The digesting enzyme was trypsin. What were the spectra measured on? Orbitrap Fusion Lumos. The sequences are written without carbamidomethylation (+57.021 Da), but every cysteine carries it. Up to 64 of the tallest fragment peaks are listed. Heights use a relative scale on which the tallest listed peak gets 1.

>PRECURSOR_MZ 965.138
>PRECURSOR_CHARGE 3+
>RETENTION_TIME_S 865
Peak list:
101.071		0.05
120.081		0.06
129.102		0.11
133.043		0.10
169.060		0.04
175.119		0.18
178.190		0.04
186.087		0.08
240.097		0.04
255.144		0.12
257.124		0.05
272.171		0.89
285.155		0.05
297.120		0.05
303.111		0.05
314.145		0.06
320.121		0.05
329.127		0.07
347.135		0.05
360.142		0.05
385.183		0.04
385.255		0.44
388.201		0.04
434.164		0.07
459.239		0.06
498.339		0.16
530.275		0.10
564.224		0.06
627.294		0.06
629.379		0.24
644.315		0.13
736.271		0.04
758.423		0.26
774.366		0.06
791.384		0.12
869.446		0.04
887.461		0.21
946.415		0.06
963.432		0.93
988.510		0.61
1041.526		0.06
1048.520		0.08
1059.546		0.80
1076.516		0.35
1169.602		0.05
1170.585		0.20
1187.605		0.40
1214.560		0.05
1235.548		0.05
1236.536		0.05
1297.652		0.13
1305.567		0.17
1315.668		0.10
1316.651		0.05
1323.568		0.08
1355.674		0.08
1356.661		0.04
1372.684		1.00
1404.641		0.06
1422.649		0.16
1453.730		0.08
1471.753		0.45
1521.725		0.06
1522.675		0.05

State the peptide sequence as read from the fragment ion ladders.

The neutral mass calculated from the precursor m/z 965.138 and charge 3+ is 2892.392 Da.

Reading the y ions from the C-terminus, with water plus a proton (19.018) as the start:
y1 175.119: +156.101 = R
y2 272.171: +97.052 = P
y3 385.255: +113.084 = L/I
y4 498.339: +113.084 = L/I
y5 629.379: +131.040 = M
y6 758.423: +129.044 = E
y7 887.461: +129.038 = E
y8 988.510: +101.049 = T
y9 1059.546: +71.036 = A
y10 1187.605: +128.059 = Q
y11 1315.668: +128.063 = Q
y12 1372.684: +57.016 = G
y13 1471.753: +99.069 = V
The gap from the last y ion to the whole peptide (MH+) is 1421.65, which corresponds to a gap of unknown composition

b ladder, read from the N-terminal end, beginning with a proton (1.007):
b ion 388.201: +387.194 = a gap of unknown composition
b ion 459.239: +71.038 = A
b ion 530.275: +71.036 = A
b ion 644.315: +114.040 = N
b ion 791.384: +147.069 = F
b ion 963.432: +172.048 = a gap that may be D + G (this step gives no order)
b ion 1076.516: +113.084 = L/I
b ion 1236.536: +160.020 = C(+57.02)
b ion 1323.568: +87.032 = S
b ion 1422.649: +99.081 = V
b ion 1521.725: +99.076 = V

Result: <387.194>AANF<172.048>LCSVVGQQATEEMLLPR, incomplete where a mass is shown. L is written for L/I.

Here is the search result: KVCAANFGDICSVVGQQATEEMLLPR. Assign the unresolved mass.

KVC(+57.02) accounts for the 387.194 gap (calc. 387.194).
GD accounts for the 172.048 gap (calc. 172.048).
The whole peptide comes to 2892.393 Da, against 2892.392 measured.

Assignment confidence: 99%
Fragment matches: 101.071 = immonium Q; 120.081 = immonium F; 133.043 = immonium C(cam); 175.119 = y1; 186.087 = int. AN; 255.144 = y2-NH3; 257.124 = int. QQ; 272.171 = y2; 285.155 = int. VGQ; 303.111 = int. CAA; 314.145 = b6-NH3++; 320.121 = int. FGD; 329.127 = int. CSV-H2O; 347.135 = int. CSV; 360.142 = int. TEE; 385.183 = int. GQQA; 385.255 = y3; 388.201 = b3; 434.164 = int. NFGD; 459.239 = b4; 498.339 = y4; 530.275 = b5; 627.294 = b6-NH3; 629.379 = y5; 644.315 = b6; 758.423 = y6; 774.366 = b7-NH3; 791.384 = b7; 869.446 = y7-H2O; 887.461 = y7; 946.415 = b9-NH3; 963.432 = b9; 988.510 = y8; 1048.520 = a10; 1059.546 = y9; 1076.516 = b10; 1169.602 = y10-H2O; 1170.585 = y10-NH3; 1187.605 = y10; 1236.536 = b11; 1297.652 = y11-H2O; 1305.567 = b12-H2O; 1315.668 = y11; 1323.568 = b12; 1372.684 = y12; 1404.641 = b13-H2O; 1422.649 = b13; 1453.730 = y13-H2O; 1471.753 = y13; 1521.725 = b14